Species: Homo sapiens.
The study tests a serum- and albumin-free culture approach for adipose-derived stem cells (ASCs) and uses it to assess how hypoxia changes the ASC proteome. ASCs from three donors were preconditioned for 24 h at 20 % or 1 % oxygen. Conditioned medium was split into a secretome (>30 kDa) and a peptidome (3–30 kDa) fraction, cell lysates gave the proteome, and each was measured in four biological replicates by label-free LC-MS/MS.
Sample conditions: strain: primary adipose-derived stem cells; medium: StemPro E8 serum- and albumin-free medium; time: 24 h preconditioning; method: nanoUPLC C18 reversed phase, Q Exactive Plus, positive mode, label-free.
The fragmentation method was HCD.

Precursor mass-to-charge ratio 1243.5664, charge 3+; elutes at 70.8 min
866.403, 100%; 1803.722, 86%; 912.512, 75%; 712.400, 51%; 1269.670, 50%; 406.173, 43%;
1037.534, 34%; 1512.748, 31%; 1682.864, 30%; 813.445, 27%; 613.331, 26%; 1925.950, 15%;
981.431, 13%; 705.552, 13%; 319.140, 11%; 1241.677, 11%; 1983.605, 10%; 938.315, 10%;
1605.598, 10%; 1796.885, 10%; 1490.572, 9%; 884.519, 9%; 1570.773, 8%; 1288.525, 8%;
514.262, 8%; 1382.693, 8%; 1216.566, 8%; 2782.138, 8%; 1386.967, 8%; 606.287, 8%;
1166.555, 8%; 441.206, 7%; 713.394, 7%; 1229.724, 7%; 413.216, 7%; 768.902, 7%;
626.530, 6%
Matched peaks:
319.140,y2 +HY
406.173,y3 +S
606.287,y5 +TV
866.403,y7 +PY
981.431,y8 +D
1288.525,y10 +C(cam)F
1490.572,y12 +DS
1605.598,y13 +D
1803.722,y15 +PT
514.262,b4
613.331,b5 +V
712.400,b6 +V
813.445,b7 +T
912.512,b8 +V
1269.670,b12
1512.748,b14 +NE
1682.864,b16 +GL
1796.885,b17 +N
884.519,a8
1241.677,a12
413.216,int GLNQ
441.206,int NQPT
Best match: VREEVVTVGNSVNEGLNQPTDDSC(cam)FDPYTVSHY picked at isotope +1
Confidence in the match: 75%
Next best: VREEVVTVGNSVNEGLNQ(deam)PTDDSC(cam)FDPYTVSHY - 5%; VREEVVTVGNSVNEGLN(deam)QPTDDSC(cam)FDPYTVSHY - 5%
Protein: Fibronectin (FN1, P02751)
Location: 2274-2306
Species: Homo sapiens
Precursor neutral mass: 3727.677 Da (M+1 peak)